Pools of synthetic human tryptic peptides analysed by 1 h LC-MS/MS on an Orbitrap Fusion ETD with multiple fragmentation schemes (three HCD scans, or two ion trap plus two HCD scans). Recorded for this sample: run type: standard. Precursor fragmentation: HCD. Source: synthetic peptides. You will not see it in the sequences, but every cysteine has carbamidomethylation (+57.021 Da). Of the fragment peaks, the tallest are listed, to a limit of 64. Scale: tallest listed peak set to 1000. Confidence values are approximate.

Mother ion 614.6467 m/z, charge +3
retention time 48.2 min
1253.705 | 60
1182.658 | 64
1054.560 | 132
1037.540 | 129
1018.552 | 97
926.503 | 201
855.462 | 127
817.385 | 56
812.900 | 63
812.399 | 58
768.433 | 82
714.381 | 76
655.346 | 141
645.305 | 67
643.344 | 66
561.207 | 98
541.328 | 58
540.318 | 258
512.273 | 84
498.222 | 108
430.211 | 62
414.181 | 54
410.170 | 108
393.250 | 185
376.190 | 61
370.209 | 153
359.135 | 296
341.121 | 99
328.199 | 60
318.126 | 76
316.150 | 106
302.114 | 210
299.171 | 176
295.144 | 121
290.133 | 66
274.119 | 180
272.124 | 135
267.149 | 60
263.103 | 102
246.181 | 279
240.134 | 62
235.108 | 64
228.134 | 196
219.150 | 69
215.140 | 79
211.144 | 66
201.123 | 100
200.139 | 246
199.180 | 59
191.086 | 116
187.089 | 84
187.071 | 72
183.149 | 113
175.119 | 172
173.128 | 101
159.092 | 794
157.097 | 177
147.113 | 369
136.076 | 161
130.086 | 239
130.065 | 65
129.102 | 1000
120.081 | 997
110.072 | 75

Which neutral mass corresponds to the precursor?
1840.918 Da, the result of (m/z minus 1.00728) times 3.

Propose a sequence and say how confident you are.
VGDWMAKQASLDFFVK - 0.99

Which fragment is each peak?
120.08: F immonium | 129.10: a2+ | 130.09: y1-NH3+ | 147.11: y1+ | 157.10: b2+ | 159.09: W immonium | 173.13: internal SL-CO | 200.14: internal AK | 201.12: internal SL | 235.11: internal DF-CO | 246.18: y2+ | 263.10: internal DF | 267.15: internal FF-CO | 272.12: b3+ | 274.12: internal DW-CO | 290.13: internal WM-CO | 295.14: internal FF | 302.11: internal DW | 316.15: internal SLD | 318.13: internal WM | 328.20: internal AKQ | 359.14: internal GDW | 376.19: internal LDF | 393.25: y3+ | 410.17: internal DFF | 540.32: y4+ | 655.35: y5+ | 768.43: y6+ | 855.46: y7+ | 926.50: y8+ | 1037.54: y9-NH3+ | 1054.56: y9+ | 1182.66: y10+ | 1253.71: y11+

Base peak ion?
m/z 129.102, ion a2+, the first 2 residues (VG), charge 1+, minus CO.

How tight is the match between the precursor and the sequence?
With a calculated m/z of 614.6467, the error comes to 0.0 ppm.

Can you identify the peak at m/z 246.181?
The peak at m/z 246.181 is assigned to y2+, which represents the last 2 residues (VK), charge 1+.

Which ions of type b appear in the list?
b2 and b3.